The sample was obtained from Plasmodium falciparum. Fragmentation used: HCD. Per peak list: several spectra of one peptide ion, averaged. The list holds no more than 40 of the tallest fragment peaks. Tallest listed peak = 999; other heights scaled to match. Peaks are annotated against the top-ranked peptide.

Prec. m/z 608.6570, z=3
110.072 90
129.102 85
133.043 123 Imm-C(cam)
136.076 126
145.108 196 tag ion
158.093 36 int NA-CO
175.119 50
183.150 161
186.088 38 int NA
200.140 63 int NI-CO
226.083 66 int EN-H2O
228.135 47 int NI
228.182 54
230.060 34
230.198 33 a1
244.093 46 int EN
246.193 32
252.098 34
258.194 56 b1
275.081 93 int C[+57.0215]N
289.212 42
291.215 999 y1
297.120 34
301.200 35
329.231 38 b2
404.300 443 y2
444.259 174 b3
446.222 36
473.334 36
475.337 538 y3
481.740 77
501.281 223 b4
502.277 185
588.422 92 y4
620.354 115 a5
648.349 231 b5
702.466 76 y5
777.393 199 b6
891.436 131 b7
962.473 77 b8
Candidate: [+144.1021]-IADGFENAC[+57.0215]NIALK[+144.1021]
How sure: near certain
Also possible: -
Molecular formula: C74[13C]6H130N20[15N]2O24S; Cleavages seen: 13 of 13; Order not shown by the fragments: none